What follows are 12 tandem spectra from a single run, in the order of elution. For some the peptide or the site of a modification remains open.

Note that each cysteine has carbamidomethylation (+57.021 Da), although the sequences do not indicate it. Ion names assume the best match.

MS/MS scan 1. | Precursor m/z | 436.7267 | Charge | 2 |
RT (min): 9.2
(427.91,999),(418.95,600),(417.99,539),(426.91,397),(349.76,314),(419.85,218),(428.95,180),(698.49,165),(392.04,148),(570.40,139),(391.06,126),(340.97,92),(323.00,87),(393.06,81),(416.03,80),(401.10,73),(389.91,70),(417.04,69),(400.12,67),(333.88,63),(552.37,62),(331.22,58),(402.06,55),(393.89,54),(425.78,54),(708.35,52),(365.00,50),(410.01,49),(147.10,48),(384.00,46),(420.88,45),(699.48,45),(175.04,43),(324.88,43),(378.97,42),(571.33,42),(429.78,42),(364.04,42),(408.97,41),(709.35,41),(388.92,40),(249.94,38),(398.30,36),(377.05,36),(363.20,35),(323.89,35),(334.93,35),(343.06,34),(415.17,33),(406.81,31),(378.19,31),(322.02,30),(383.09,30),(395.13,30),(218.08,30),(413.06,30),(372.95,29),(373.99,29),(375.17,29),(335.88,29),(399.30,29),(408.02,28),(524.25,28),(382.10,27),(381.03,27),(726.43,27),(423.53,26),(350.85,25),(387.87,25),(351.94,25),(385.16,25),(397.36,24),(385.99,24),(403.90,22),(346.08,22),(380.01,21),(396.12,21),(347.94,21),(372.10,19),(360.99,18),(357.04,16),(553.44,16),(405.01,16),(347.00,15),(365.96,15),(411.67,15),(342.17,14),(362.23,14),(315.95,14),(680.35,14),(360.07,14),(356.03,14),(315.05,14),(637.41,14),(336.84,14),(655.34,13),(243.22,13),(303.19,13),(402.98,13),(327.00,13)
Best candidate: no peptide assigned
Observed mass: 871.439 Da

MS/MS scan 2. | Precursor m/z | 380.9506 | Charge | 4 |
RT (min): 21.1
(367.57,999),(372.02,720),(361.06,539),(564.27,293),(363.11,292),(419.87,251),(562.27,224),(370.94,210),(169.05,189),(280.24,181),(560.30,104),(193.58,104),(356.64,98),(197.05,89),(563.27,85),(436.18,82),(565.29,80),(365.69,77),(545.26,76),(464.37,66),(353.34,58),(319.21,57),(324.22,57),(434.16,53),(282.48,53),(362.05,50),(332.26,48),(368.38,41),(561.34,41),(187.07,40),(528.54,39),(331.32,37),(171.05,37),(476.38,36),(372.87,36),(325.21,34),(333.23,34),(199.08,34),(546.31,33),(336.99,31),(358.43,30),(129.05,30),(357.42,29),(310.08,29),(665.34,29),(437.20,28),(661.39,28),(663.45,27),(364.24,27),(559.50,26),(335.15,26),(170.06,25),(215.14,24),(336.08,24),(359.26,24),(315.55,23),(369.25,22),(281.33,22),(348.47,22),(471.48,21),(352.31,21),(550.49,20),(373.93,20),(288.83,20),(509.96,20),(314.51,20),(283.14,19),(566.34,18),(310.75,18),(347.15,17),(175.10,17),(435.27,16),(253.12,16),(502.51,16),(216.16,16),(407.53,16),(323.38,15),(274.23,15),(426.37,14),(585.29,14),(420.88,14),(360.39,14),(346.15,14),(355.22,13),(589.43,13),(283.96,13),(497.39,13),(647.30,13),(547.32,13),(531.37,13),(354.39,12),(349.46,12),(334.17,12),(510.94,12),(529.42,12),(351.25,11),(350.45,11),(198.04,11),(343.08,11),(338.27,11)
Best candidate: not identified
Observed mass: 1519.773 Da

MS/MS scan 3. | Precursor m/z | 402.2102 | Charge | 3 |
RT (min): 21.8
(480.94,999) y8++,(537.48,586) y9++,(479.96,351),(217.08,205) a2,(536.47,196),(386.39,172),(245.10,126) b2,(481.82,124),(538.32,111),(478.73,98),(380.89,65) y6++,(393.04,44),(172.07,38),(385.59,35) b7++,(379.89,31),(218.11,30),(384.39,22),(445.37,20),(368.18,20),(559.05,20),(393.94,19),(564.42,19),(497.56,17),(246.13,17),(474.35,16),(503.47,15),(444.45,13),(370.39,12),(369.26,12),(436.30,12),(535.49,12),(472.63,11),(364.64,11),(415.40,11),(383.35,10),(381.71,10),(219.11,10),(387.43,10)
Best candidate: MLAEPVKTCR
Probability: 98%
Explained intensity: 57% | Observed mass: 1203.609 Da

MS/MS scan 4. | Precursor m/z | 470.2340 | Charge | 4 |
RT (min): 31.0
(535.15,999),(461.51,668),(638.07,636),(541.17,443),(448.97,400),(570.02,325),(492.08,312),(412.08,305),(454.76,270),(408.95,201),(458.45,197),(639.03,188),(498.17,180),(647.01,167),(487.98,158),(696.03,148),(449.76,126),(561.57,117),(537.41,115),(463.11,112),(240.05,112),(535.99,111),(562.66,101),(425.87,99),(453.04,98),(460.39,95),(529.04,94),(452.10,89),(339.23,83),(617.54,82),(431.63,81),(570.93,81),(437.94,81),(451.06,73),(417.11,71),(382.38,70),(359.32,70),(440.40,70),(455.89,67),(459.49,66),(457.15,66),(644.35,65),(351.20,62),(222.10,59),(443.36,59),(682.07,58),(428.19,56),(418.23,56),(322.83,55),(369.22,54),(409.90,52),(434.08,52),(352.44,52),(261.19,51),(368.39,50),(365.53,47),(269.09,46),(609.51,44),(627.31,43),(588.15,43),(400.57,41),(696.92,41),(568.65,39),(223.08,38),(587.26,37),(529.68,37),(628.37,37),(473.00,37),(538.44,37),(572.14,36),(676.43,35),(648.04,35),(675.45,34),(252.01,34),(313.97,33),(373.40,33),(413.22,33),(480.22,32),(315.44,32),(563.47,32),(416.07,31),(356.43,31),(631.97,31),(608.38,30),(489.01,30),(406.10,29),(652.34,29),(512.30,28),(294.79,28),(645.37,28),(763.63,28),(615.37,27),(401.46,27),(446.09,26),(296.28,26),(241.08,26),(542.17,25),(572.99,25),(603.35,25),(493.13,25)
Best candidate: no peptide assigned
Observed mass: 1876.907 Da

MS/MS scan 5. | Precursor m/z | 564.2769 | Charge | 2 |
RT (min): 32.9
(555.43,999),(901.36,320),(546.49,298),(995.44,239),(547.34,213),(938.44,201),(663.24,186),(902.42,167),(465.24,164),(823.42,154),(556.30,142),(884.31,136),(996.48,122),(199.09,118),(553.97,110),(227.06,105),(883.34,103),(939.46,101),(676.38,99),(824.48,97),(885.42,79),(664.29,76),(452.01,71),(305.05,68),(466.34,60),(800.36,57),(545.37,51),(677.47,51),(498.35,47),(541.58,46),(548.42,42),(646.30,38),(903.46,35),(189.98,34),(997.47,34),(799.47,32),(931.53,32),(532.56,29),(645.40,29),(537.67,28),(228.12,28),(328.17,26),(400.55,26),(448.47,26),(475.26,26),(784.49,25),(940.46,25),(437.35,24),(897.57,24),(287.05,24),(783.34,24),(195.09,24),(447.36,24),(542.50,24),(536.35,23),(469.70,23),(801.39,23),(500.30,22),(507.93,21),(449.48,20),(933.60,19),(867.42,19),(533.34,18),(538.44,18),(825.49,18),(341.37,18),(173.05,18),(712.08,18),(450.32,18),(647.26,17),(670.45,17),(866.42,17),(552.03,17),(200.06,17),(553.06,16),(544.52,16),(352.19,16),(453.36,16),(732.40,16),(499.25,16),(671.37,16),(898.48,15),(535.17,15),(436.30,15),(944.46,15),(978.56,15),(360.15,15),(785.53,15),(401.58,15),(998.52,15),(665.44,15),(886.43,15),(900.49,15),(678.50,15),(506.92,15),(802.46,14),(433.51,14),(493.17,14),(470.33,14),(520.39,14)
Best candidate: no reliable match
Observed mass: 1126.539 Da

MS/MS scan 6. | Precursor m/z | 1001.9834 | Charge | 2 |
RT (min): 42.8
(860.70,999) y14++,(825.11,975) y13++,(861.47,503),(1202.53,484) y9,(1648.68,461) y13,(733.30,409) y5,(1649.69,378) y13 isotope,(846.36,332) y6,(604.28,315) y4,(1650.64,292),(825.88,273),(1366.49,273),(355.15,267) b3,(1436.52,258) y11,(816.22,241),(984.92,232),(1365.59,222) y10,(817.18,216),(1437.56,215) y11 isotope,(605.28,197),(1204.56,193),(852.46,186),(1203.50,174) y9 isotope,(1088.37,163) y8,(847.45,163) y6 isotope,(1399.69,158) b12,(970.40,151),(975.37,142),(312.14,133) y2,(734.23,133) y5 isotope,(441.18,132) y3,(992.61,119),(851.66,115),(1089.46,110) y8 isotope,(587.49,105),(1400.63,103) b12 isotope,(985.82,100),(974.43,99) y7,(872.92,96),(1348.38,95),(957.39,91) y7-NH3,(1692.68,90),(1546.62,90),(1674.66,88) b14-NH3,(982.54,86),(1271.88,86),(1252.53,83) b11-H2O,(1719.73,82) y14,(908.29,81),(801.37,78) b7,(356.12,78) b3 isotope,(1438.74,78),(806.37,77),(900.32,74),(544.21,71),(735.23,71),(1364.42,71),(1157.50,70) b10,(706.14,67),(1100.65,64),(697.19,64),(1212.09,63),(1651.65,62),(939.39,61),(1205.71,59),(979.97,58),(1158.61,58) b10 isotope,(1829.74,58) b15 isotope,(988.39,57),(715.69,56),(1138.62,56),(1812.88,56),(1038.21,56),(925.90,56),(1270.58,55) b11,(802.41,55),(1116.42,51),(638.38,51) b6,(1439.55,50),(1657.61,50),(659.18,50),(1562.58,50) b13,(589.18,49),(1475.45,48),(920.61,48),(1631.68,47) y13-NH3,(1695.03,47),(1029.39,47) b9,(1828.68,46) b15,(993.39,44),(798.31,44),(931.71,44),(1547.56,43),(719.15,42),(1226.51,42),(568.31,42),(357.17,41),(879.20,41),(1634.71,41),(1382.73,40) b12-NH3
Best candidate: K(+42.01)LAPDAYNNQIEYEHR
Probability: 85%
Other possibilities: (+42.01)-KLAPDAYNNQIEYEHR - 10%
These differ only in where the modification sits.
Explained intensity: 56% | Observed mass: 2001.952 Da

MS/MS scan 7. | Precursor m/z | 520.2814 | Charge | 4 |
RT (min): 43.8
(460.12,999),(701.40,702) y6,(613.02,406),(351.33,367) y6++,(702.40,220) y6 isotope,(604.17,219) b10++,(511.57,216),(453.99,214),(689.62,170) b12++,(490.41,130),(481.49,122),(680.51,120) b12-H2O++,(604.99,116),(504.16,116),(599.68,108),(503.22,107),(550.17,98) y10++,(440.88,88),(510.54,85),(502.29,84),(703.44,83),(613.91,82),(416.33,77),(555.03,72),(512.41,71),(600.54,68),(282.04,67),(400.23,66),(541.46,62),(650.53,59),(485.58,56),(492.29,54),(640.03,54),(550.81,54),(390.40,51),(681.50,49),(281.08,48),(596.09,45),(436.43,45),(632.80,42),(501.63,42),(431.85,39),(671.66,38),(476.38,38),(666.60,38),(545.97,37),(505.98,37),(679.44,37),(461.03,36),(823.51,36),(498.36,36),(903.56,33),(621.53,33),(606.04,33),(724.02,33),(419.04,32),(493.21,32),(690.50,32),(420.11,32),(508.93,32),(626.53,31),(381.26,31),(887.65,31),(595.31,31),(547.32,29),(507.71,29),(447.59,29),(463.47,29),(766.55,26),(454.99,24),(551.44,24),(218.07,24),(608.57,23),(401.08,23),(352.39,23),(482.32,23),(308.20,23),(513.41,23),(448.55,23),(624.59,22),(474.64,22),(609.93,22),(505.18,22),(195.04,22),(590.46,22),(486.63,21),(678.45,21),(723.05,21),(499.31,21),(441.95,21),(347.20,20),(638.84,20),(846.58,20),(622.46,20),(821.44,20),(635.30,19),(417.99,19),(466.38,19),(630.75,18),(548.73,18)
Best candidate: (+42.01)-M(+15.99)LNTYVAEGK(+42.01)AVSARVIR
Probability: 35%
Other possibilities: other - 65%
Observed mass: 2077.096 Da

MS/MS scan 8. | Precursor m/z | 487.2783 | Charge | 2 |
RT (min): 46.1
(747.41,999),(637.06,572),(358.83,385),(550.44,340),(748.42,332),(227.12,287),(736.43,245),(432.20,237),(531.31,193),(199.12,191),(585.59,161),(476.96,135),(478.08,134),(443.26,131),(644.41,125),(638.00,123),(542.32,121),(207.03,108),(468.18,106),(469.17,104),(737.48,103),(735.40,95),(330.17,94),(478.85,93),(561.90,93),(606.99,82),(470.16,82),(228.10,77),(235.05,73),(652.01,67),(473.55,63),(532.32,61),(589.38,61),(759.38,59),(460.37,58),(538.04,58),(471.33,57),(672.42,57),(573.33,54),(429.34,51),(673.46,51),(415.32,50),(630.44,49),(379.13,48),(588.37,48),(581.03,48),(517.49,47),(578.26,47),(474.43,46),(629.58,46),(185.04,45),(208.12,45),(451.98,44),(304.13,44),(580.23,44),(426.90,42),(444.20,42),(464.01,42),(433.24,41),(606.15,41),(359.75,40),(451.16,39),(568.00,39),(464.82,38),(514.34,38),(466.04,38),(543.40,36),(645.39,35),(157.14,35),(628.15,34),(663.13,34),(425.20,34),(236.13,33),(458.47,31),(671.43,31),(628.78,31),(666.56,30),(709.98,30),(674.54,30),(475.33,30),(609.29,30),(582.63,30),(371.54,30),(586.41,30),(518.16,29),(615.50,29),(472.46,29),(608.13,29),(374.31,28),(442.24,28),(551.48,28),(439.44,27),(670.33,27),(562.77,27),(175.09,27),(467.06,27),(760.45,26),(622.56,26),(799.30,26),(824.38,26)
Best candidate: unassigned
Observed mass: 972.542 Da

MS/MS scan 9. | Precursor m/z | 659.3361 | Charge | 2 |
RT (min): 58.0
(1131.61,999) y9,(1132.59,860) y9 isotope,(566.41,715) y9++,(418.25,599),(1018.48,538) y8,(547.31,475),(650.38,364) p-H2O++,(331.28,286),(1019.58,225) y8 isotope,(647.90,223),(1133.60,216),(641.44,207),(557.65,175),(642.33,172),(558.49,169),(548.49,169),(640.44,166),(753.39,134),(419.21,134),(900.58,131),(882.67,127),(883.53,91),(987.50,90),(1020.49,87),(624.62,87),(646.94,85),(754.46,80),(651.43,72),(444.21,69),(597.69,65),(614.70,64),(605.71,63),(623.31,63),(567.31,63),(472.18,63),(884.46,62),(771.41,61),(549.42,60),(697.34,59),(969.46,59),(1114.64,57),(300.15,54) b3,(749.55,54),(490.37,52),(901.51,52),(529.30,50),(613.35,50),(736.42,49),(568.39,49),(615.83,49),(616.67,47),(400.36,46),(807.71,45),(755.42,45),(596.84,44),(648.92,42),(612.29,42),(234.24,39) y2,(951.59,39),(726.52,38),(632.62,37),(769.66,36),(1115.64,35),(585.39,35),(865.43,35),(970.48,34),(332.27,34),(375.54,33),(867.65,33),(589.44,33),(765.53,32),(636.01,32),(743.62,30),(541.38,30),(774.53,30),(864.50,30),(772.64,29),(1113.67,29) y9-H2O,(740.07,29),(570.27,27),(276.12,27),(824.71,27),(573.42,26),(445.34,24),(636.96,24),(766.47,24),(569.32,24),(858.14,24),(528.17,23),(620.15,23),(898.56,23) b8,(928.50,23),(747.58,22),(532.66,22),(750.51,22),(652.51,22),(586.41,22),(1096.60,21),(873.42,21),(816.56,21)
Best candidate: GEIEQLVEWSK
Probability: 30%
Other possibilities: other - 70%
Observed mass: 1316.658 Da

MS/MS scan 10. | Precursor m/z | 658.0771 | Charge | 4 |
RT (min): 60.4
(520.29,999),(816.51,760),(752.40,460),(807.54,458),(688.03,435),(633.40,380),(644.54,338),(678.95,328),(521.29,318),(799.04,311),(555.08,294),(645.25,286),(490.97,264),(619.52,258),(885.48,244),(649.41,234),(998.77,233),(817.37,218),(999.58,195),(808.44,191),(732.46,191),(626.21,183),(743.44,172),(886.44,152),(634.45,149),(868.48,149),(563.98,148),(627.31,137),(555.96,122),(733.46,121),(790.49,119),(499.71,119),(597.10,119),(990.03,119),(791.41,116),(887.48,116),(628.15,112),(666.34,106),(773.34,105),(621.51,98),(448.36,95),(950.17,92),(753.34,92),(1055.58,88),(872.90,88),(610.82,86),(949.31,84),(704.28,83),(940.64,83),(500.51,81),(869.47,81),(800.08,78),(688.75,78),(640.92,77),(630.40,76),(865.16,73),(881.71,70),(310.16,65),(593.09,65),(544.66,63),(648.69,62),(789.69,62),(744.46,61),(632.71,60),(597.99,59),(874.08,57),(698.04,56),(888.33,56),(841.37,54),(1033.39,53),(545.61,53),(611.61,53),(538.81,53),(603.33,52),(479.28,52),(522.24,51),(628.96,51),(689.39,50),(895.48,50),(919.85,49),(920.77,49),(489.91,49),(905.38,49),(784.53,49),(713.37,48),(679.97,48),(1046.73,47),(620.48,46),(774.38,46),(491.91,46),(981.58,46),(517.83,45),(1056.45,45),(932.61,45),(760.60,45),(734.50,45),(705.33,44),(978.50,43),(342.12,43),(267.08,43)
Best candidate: unidentified
Observed mass: 2628.279 Da

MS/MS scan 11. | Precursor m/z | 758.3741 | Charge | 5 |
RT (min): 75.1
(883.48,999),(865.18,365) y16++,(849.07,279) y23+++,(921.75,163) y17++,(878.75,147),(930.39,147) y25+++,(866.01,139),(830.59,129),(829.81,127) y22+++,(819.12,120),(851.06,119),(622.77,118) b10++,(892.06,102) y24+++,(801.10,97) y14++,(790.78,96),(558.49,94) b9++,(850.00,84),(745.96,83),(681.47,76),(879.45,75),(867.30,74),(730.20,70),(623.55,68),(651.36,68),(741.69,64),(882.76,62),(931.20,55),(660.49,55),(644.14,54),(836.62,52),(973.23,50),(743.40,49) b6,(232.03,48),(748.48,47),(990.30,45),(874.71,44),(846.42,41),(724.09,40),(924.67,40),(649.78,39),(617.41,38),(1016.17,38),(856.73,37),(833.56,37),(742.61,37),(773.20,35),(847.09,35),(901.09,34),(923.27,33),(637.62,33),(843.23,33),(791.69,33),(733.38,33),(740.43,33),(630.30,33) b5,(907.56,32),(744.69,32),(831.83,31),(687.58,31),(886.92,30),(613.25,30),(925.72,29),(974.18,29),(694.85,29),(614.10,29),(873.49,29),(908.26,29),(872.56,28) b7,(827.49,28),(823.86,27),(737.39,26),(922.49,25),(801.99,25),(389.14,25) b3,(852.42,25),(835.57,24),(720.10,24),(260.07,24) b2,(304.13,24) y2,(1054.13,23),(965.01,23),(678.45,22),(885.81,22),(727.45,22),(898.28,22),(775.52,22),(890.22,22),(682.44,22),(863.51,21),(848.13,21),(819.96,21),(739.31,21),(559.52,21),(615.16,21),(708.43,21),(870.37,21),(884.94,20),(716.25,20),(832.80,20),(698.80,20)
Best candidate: CVEQIIEKDEGPFYTHLGAGPNVAAIREIM(+15.99)EER
Probability: 99%
Explained intensity: 27% | Observed mass: 3786.834 Da

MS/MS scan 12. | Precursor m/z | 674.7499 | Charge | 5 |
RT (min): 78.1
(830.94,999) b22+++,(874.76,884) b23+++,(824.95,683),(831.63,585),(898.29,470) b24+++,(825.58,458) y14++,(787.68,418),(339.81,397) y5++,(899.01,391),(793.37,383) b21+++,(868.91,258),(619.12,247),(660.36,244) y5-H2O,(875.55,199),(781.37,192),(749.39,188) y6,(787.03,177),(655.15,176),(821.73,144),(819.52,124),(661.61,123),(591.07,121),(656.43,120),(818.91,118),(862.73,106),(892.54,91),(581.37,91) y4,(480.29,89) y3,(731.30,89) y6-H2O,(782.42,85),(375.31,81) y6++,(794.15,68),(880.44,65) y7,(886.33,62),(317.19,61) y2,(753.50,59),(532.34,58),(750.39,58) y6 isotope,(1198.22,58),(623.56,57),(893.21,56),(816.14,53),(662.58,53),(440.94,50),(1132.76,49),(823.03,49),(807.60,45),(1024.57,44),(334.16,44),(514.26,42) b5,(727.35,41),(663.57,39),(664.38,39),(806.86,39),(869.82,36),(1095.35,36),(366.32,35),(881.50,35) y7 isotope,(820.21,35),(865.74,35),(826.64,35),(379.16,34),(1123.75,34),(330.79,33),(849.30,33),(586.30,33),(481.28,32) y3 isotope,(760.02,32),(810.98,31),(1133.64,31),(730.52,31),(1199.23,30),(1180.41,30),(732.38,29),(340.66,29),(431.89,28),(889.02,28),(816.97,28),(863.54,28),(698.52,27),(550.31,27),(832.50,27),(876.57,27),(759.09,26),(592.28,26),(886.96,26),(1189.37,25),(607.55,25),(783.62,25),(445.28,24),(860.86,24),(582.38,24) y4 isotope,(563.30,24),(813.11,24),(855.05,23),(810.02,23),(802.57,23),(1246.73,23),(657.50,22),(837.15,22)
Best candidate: LLGDDPKEEEKLESHLQNLSTLMAPTYK(+42.01)K
Probability: 70%
Other possibilities: LLGDDPKEEEKLESHLQNLSTLMAPTYKK(+42.01) - 30%
These differ only in where the modification sits.
Observed mass: 3368.713 Da

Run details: Enzymatic digestion was performed using trypsin. The spectra come from LTQ Orbitrap Elite, and fragmentation was by CID. Expect fragment mass errors of up to 0.5 m/z.